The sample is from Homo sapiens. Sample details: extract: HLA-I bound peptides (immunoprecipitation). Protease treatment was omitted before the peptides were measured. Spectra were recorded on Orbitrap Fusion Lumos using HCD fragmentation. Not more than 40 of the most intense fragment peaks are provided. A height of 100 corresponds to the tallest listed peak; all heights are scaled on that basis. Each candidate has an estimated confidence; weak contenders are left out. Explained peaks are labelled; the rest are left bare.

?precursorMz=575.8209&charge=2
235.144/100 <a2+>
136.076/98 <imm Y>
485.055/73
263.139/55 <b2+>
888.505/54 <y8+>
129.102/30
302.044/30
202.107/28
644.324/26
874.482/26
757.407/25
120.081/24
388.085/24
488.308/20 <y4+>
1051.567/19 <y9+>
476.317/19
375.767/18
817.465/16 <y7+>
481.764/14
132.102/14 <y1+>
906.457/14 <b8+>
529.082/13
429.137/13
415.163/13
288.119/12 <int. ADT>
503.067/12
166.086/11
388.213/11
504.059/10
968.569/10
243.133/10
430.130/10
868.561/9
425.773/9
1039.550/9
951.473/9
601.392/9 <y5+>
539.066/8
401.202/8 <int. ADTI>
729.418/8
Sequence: VYADTIKDLL (99%)
Mods: none; Calculated mass: 1149.6281 Da; Error: -0.8 ppm; Intensity explained: 46%; Bonds covered: 7 of 9; Protein: Acyl-coenzyme A thioesterase 11 (ACOT11, Q8WXI4)